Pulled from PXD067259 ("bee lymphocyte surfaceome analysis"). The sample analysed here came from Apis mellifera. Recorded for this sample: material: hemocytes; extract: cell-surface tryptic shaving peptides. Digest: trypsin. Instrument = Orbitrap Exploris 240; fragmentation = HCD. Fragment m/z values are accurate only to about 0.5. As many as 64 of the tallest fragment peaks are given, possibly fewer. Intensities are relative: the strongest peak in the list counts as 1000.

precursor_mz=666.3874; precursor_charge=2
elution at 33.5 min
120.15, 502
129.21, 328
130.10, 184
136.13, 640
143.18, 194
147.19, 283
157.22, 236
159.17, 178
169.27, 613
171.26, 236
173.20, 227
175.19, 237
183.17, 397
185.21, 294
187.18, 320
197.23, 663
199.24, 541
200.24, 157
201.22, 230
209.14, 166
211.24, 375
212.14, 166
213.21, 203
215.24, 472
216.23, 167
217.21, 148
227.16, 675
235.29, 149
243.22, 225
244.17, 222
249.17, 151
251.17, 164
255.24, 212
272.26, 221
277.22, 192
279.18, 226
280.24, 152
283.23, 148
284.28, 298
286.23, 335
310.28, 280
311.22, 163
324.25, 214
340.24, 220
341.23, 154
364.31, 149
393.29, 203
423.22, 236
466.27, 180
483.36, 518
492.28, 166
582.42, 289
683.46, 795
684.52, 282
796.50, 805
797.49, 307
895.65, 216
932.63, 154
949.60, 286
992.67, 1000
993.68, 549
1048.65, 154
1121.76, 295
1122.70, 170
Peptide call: IPEPVITVPNPR
Match confidence: 99%
Modifications: none; Mass error: -0.5 ppm; Matched intensity: 38%; Backbone bonds with an ion: 9 of 11; Organism: Apis mellifera; Residues whose order the peaks leave open: I1-P2, P9-N10
Assignments:
y9: 992.67
y7: 796.50
y6: 683.46
y9 13C: 993.68
y4: 483.36
a2: 183.17
b2: 211.24
y7 13C: 797.49
y10: 1121.76
y5: 582.42
y6 13C: 684.52
y1: 175.19
y1-H2O: 157.22
y2: 272.26
b3: 340.24
y8: 895.65
y2-NH3: 255.24
y4-NH3: 466.27
y10 13C: 1122.70